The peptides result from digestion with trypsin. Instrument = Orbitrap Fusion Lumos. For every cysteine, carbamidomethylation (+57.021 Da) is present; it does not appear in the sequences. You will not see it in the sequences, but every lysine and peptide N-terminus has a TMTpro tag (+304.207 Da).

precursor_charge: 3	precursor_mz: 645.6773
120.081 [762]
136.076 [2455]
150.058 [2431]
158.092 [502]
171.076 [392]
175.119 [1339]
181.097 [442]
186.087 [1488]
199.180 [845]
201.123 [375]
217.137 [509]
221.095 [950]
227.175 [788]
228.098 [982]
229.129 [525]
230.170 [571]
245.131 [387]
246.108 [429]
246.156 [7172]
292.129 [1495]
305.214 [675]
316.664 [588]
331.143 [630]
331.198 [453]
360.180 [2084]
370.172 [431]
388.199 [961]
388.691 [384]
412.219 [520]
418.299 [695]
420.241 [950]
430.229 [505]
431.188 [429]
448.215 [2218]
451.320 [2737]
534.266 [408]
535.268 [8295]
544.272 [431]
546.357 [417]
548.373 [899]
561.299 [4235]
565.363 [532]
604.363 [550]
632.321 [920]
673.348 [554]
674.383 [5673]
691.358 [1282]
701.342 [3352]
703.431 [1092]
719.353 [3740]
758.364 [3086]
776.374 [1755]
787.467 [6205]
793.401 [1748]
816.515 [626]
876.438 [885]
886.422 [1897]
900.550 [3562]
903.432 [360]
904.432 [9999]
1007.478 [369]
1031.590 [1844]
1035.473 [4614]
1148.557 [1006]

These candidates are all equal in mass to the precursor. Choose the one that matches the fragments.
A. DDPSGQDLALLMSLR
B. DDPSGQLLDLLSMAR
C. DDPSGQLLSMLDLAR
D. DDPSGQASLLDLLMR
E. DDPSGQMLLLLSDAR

Select E (DDPSGQMLLLLSDAR). The b and y ions that match come to 8 for A, 9 for B, 9 for C, 8 for D and 17 for E.

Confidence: confident
What each peak is: y1-NH3 158.092, y1 175.119, y3^2 181.097, int GQ 186.087, int LL-CO 199.180, int LS 201.123, int ML-CO 217.137, int LL 227.175, y2-NH3 229.129, int ML 245.131, y2 246.156, tag ion 305.214, int PSGQ 370.172, b1 420.241, y4-NH3 431.188, y4 448.215, b2 535.268, y5-NH3 544.272, y5 561.299, b3 632.321, y6 674.383, a4 691.358, b4-H2O 701.342, b4 719.353, b5-H2O 758.364, b5 776.374, y7 787.467, a6 876.438, b6-H2O 886.422, y8 900.550, b6 904.432, a7 1007.478, y9 1031.590, b7 1035.473, b8 1148.557